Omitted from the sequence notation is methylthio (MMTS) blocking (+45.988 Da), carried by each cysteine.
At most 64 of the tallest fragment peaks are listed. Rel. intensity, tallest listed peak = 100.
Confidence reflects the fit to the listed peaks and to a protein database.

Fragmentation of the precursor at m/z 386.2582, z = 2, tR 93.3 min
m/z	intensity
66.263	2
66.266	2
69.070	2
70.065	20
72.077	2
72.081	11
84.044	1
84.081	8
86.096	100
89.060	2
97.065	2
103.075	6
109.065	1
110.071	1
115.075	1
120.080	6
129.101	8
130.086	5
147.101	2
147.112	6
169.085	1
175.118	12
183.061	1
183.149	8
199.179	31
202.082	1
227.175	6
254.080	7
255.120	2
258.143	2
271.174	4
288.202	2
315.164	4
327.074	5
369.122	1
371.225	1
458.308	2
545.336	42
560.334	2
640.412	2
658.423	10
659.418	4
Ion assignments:
- 175.118: y1
- 288.202: y2
- 458.308: y4
- 545.336: y5
- 658.423: y6
- 227.175: b2
- 371.225: b4
- 271.174: y2-NH3
- 640.412: y6-H2O
- 199.179: a2
- 258.143: internal LSG
- 86.096: imm(L/I)
Assignment: ILSGLLR [98%]
Mods: none | Calculated monoisotopic mass: 770.5014 Da | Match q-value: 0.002 | Residues whose order the peaks leave open: none

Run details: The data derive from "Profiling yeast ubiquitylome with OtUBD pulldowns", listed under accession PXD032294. Organism(s): Saccharomyces cerevisiae. Sample conditions: material: whole cell lysate, affinity pulldown eluate; medium: YPD; time: mid-exponential phase. Digestion: trypsin. The peptides were measured on Q Exactive.